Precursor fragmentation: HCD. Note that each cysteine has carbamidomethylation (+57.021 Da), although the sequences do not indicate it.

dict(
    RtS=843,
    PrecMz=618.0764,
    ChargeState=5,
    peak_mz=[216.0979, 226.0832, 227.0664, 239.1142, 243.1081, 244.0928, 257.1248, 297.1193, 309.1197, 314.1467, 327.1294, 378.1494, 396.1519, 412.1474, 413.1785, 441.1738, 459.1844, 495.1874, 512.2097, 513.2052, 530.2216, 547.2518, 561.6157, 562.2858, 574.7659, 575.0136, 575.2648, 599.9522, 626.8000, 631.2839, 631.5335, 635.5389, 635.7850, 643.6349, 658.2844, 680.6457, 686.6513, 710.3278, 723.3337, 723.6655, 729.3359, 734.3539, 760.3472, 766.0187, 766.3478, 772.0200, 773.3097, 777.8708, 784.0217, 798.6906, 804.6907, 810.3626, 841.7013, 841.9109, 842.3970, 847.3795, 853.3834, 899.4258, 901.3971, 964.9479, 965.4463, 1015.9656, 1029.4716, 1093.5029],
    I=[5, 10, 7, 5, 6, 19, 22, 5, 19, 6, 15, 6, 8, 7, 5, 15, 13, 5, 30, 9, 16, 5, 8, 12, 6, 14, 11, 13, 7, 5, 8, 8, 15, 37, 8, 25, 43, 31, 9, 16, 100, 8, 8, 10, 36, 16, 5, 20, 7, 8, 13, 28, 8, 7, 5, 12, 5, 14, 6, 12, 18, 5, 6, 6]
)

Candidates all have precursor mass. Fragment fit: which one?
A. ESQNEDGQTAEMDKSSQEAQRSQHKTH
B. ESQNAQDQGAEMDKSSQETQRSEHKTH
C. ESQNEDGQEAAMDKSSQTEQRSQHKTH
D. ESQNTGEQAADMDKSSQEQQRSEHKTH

Option B, ESQNAQDQGAEMDKSSQETQRSEHKTH. Matched b and y fragment ions: 3 for A, 23 for B, 3 for C and 3 for D.

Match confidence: confident
Identified fragments: [(216.0979, "int. SQ"), (239.1142, "y2-18"), (243.1081, "int. QN"), (244.0928, "int. QD"), (257.1248, "y2"), (314.1467, "int. QNA"), (327.1294, "b3-18"), (441.1738, "b4-18"), (459.1844, "b4"), (512.2097, "b5-18"), (530.2216, "b5"), (561.6157, "y14^3"), (562.2858, "y9^2"), (599.9522, "y15^3"), (626.8000, "y10^2"), (643.6349, "y16^3"), (658.2844, "b6"), (686.6513, "y17^3"), (710.3278, "y18^3"), (729.3359, "y19^3"), (734.3539, "y12^2"), (772.0200, "y20^3"), (773.3097, "b7"), (777.8708, "y13^2"), (810.3626, "y21^3"), (841.9109, "y14^2"), (899.4258, "y15^2"), (901.3971, "b24^3"), (964.9479, "y16^2"), (965.4463, "y16^2 13C"), (1029.4716, "y17^2"), (1093.5029, "y19^2")]